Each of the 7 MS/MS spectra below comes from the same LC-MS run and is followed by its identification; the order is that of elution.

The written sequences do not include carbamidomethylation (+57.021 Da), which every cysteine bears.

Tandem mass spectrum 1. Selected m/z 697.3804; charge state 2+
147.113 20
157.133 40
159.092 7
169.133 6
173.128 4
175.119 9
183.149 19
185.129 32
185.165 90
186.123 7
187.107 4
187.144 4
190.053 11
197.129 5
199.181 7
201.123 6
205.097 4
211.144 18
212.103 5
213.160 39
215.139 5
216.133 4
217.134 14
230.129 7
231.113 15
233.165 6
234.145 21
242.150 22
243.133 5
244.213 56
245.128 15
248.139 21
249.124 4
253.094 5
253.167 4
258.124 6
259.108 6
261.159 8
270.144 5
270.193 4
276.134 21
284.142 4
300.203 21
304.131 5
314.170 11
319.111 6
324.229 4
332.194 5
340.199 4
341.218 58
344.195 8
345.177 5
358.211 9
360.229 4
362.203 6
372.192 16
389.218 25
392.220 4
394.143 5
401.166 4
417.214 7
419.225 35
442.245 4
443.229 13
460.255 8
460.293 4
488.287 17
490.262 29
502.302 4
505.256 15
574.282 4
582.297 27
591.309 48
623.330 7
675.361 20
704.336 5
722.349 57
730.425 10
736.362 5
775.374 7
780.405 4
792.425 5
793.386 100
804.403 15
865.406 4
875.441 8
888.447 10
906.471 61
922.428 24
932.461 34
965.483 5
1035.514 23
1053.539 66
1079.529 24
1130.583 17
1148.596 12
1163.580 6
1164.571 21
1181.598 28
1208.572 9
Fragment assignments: 147.11: y1+ +K, 234.15: y2+ +S, 362.20: y3+ +Q, 419.23: y4+ +G, 490.26: y5+ +A, 591.31: y6+ +T, 722.35: y7+ +M, 793.39: y8+ +A, 906.47: y9+ +L, 1053.54: y10+ +F, 1181.60: y11+ +Q, 213.16: b2+ +VI, 341.22: b3+ +Q, 488.29: b4+ +F, 216.13: y2-H2O+, 344.20: y3-H2O+, 345.18: y3-NH3+, 574.28: y6-NH3+, 704.34: y7-H2O+, 775.37: y8-H2O+, 1163.58: y11-H2O+, 1164.57: y11-NH3+, 582.30: y11-H2O++, 185.17: a2+, 460.29: a4+, 157.13: int. LA-CO, 185.13: int. LA, 233.17: int. FL-CO, 242.15: int. IQ, 248.14: int. QF-CO, 261.16: int. FL, 276.13: int. QF, 304.13: int. AMT, 332.19: int. FLA, 389.22: int. IQF, 417.21: int. LAMT, 460.26: int. QFLA, 502.30: int. IQFL
Peptide: VIQFLAMTAGQSK
Reliability: near certain

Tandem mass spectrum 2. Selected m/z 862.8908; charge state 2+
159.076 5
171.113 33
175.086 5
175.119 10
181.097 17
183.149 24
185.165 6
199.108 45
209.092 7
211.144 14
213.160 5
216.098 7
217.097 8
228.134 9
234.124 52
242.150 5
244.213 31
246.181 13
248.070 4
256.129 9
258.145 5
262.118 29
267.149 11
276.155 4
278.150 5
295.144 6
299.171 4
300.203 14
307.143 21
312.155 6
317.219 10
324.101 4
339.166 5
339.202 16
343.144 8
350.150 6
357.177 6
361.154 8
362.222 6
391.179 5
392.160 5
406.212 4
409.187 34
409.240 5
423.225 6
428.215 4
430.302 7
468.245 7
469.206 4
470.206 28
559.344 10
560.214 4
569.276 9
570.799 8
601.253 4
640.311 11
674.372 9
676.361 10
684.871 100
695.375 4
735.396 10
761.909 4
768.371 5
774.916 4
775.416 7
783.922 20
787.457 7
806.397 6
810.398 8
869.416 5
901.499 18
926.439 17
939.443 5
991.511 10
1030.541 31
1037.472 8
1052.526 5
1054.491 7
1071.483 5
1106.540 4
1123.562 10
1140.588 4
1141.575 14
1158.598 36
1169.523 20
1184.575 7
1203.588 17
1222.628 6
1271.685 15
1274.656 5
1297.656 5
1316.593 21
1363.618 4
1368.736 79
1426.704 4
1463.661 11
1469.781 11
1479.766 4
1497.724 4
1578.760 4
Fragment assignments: 307.14: y2+ +CK, 470.21: y3+ +Y, 569.28: y4+ +V, 640.31: y5+ +A, 768.37: y6+ +Q, 869.42: y7+ +T, 926.44: y8+ +G, 1054.49: y9+ +Q, 1169.52: y10+ +D, 1316.59: y11+ +F, 1463.66: y12+ +F, 262.12: b2+ +NF, 409.19: b3+ +F, 1037.47: y9-NH3+, 391.18: b3-H2O+, 392.16: b3-NH3+, 234.12: a2+, 299.17: int. QAV
Peptide: NFFFDQGTQAVYCK
Reliability: near certain
Probable second peptide in the scan: SAPTPLQENLDELAVK (2+), giving 159.08: b2+, 246.18: y2+, 256.13: b3+, 317.22: y3+, 357.18: b4+, 430.30: y4+, 559.34: y5+, 674.37: y6+, 695.38: b7+, 787.46: y7+, 901.50: y8+, 1030.54: y9+, 1158.60: y10+, 1271.69: y11+, 1368.74: y12+, 1469.78: y13+

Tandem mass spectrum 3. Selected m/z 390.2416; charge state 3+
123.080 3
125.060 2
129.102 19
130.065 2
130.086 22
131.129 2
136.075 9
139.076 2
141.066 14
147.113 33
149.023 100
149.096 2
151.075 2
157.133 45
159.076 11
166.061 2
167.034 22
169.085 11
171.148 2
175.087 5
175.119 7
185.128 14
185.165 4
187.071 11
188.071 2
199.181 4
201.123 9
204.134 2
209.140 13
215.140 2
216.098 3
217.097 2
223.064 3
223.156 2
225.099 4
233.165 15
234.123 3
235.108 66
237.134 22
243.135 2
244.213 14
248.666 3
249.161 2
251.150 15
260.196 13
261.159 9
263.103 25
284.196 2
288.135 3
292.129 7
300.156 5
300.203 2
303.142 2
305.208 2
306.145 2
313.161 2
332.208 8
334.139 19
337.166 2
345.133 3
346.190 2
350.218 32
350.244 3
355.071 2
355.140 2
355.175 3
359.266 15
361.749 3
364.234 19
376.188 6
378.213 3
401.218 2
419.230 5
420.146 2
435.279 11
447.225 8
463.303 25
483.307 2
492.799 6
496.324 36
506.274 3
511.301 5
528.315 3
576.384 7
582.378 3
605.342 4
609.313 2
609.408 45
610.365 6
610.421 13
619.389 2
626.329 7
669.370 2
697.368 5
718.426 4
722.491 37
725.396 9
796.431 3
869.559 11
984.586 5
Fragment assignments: 147.11: y1+ +K, 260.20: y2+ +I, 359.27: y3+ +V, 496.32: y4+ +H, 248.67: y4++, 609.41: y5+ +I, 305.21: y5++, 722.49: y6+ +L, 361.75: y6++, 869.56: y7+ +F, 435.28: y7++, 984.59: y8+ +D, 492.80: y8++, 528.32: y9++ +A, 185.13: b2+ +LA, 300.16: b3+ +D, 447.23: b4+ +F, 129.10: y1-H2O+, 130.09: y1-NH3+, 157.13: a2+, 419.23: a4+, 334.14: int. ADF, 350.22: int. IHV, 364.23: int. LIH, 376.19: int. DFL, 463.30: int. LIHV, 511.30: int. FLIH
Peptide: LADFLIHVIK
Reliability: near certain

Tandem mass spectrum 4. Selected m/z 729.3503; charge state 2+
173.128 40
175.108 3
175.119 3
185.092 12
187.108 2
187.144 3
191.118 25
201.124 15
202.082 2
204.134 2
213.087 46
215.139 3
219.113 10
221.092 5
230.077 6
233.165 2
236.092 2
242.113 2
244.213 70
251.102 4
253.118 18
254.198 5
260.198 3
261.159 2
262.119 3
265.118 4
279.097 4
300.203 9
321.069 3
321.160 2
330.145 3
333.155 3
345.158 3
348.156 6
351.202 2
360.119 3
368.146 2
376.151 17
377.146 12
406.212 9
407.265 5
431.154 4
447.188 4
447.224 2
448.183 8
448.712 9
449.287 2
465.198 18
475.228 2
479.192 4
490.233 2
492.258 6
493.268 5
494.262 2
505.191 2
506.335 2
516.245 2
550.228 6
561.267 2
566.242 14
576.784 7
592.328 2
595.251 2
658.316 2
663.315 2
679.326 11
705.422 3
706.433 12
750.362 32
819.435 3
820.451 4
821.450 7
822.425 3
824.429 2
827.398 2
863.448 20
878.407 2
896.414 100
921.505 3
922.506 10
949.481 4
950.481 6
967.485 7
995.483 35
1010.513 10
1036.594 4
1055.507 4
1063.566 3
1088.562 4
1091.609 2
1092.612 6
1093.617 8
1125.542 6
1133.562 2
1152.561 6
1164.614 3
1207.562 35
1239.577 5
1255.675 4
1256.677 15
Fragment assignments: 406.21: y3+ +CVK, 566.24: y4+ +C, 679.33: y5+ +L, 750.36: y6+ +A, 863.45: y7+ +I, 1010.51: y8+ +F, 1125.54: y9+ +D, 1239.58: y10+ +N, 219.11: b2+ +AF, 333.16: b3+ +N, 448.18: b4+ +D, 595.25: b5+ +F, 431.15: b4-NH3+, 191.12: a2+
Peptide: AFNDFIALCCVK
Reliability: near certain
Probable second peptide in the scan: TVYGLTDAQVFLK (2+), giving 201.12: b2+, 260.20: y2+, 407.27: y3+, 506.34: y4+, 820.45: y7+, 921.51: y8+, 1091.61: y10+

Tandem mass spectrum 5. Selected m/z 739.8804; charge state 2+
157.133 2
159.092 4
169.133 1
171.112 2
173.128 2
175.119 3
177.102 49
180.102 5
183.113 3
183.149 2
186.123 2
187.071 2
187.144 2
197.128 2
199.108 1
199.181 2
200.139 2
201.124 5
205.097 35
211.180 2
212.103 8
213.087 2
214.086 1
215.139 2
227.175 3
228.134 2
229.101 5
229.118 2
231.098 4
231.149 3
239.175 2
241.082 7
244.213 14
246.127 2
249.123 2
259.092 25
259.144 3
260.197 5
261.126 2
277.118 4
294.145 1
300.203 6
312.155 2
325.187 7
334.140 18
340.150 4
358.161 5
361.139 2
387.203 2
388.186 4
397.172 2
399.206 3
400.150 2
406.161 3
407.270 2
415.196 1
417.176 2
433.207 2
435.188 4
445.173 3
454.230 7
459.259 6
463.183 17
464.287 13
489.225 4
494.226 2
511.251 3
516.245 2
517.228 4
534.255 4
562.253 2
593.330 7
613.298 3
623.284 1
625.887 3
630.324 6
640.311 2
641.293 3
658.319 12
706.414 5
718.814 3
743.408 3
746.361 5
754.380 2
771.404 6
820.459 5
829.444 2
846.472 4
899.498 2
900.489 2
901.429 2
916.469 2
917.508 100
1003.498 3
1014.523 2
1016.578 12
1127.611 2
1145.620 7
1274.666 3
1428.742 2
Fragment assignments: 260.20: y2+ +IK, 407.27: y3+ +F, 464.29: y4+ +G, 593.33: y5+ +E, 706.41: y6+ +L, 820.46: y7+ +N, 917.51: y8+ +P, 459.26: y8++, 1016.58: y9+ +V, 1145.62: y10+ +E, 1274.67: y11+ +E, 205.10: b2+ +GF, 334.14: b3+ +E, 463.18: b4+ +E, 562.25: b5+ +V, 899.50: y8-H2O+, 900.49: y8-NH3+, 1127.61: y10-H2O+, 445.17: b4-H2O+, 641.29: b6-H2O+, 177.10: a2+, 435.19: a4+, 534.26: a5+, 169.13: int. VP-CO, 187.07: int. EG, 197.13: int. VP, 200.14: int. NL-CO, 201.12: int. EV-CO, 212.10: int. PN, 228.13: int. NL, 229.12: int. EV, 231.10: int. EE-CO, 241.08: int. EE-H2O, 249.12: int. FE-CO, 259.09: int. EE, 277.12: int. FE, 325.19: int. PNL, 340.15: int. EEV-H2O, 358.16: int. EEV, 406.16: int. FEE, 454.23: int. PNLE, 511.25: int. PNLEG, 658.32: int. PNLEGF
Peptide: GFEEVPNLEGFIK
Reliability: near certain

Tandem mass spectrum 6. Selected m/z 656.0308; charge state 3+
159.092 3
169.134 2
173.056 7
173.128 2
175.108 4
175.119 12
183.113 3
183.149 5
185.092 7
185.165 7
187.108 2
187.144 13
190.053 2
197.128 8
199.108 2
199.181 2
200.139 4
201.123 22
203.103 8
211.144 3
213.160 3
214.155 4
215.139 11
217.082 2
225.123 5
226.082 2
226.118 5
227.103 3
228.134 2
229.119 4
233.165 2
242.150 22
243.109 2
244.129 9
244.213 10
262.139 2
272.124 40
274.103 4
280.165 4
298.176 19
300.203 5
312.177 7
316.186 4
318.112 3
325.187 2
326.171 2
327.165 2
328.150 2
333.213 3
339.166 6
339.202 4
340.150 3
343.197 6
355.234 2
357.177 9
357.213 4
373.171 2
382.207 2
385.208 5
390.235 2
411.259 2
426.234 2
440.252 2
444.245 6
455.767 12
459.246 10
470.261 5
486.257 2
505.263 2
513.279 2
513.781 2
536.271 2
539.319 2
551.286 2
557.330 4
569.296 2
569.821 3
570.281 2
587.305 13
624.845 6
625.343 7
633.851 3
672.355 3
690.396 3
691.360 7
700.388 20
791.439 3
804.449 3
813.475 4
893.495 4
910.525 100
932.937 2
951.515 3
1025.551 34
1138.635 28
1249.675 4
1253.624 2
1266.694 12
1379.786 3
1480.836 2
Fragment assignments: 175.12: y1+ +R, 312.18: y2+ +H, 459.25: y3+ +F, 813.48: y6+ +ILQ, 910.53: y7+ +P, 455.77: y7++, 1025.55: y8+ +D, 513.28: y8++, 1138.64: y9+ +L, 569.82: y9++, 633.85: y10++ +Q, 690.40: y11++ +L, 1480.84: y12+ +T, 791.44: y13++ +T, 173.06: b2+ +GD, 272.12: b3+ +V, 385.21: b4+ +I, 486.26: b5+ +T, 587.31: b6+ +T, 700.39: b7+ +L, 1266.69: b12+, 1379.79: b13+ +L, 570.28: y4-NH3+, 893.50: y7-NH3+, 624.85: y10-H2O++, 625.34: y10-NH3++, 569.30: b6-H2O+, 1249.68: b12-NH3+, 244.13: a3+, 357.21: a4+, 175.11: int. TT-CO, 183.15: int. PI-CO, 185.09: int. TT-H2O, 185.17: int. VI-CO, 187.14: int. IT-CO, 197.13: int. IT-H2O, 201.12: int. LD-CO, 203.10: int. TT, 211.14: int. PI, 213.16: int. VI, 214.16: int. LQ-CO, 215.14: int. IT, 229.12: int. LD, 242.15: int. LQ, 298.18: int. ITT-H2O, 316.19: int. ITT, 325.19: int. TLQ-H2O, 326.17: int. LDP, 343.20: int. TLQ, 355.23: int. LQL, 357.18: int. QLD, 444.25: int. TTLQ, 470.26: int. LQLD, 513.78: y8++ M+1
Peptide: GDVITTLQLDPILQFHR
Reliability: near certain

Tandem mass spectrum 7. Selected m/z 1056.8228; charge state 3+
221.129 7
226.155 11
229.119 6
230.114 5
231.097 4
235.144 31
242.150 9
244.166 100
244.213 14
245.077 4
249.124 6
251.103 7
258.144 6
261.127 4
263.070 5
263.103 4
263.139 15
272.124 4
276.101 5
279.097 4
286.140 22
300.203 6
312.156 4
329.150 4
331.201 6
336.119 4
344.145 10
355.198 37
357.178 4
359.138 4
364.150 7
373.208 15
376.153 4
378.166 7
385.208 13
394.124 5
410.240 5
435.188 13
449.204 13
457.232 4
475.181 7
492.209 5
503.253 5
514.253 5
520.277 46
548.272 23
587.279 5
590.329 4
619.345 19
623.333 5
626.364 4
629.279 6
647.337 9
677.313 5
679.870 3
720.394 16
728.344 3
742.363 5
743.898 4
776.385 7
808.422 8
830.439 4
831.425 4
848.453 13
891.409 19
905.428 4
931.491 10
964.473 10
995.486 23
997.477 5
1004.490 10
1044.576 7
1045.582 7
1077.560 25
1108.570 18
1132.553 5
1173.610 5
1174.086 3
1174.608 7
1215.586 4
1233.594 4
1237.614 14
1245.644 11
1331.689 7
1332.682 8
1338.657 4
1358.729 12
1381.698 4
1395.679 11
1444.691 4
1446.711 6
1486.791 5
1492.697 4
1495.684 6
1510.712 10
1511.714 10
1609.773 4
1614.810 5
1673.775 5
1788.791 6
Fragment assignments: 244.17: y2+ +PK, 373.21: y3+ +E, 520.28: y4+ +F, 619.35: y5+ +V, 720.39: y6+ +T, 848.45: y7+ +Q, 995.49: y8+ +M[Oxidation], 1108.57: y9+ +L, 1237.61: y10+ +E, 1338.66: y11+ +T, 1395.68: y12+ +G, 1510.71: y13+ +D, 1673.78: y14+ +Y, 1788.79: y15+ +D, 263.14: b2+ +YV, 378.17: b3+ +D, 435.19: b4+ +G, 548.27: b5+ +I, 647.34: b6+ +V, 776.39: b7+ +E, 891.41: b8+ +D, 1004.49: b9+ +I, 1132.55: b10+ +Q, 1233.59: b11+ +T, 1495.68: b13+ +FD, 226.16: y2-H2O+, 355.20: y3-H2O+, 503.25: y4-NH3+, 830.44: y7-H2O+, 831.43: y7-NH3+, 931.49: y8-CH4SO+, 1044.58: y9-CH4SO+, 1173.61: y10-CH4SO+, 1331.69: y12-CH4SO+, 1446.71: y13-CH4SO+, 1492.70: y13-H2O+, 1609.77: y14-CH4SO+, 1215.59: b11-H2O+, 235.14: a2+, 221.13: int. TF-CO, 229.12: int. VE, 230.11: int. QT, 231.10: int. TE, 242.15: int. IQ, 245.08: int. ED, 249.12: int. TF, 251.10: int. DY-CO, 261.13: int. LM[Oxidation], 263.10: int. FD, 272.12: int. VDG, 276.10: int. M[Oxidation]Q, 279.10: int. DY, 286.14: int. DGI, 336.12: int. YDG, 344.15: int. VED, 357.18: int. DIQ, 364.15: int. TFD, 385.21: int. VDGI, 394.12: int. DYD, 457.23: int. IVED, 492.21: int. QTFD, 1045.58: y9-CH4SO+ M+1, 1332.68: y12-CH4SO+ M+1, 1511.71: y13+ M+1
Peptide: YVDGIVEDIQTFDYDGTELM[Oxidation]QTVFEPK
Reliability: near certain

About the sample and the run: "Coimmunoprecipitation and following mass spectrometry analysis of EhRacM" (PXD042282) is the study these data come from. The sample material stems from Entamoeba histolytica HM-1:IMSS. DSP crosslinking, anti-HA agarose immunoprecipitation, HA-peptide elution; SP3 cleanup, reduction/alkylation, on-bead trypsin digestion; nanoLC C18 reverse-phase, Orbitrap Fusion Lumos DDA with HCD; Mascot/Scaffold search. Proteins were cut into peptides with trypsin. Source instrument: Orbitrap Fusion Lumos.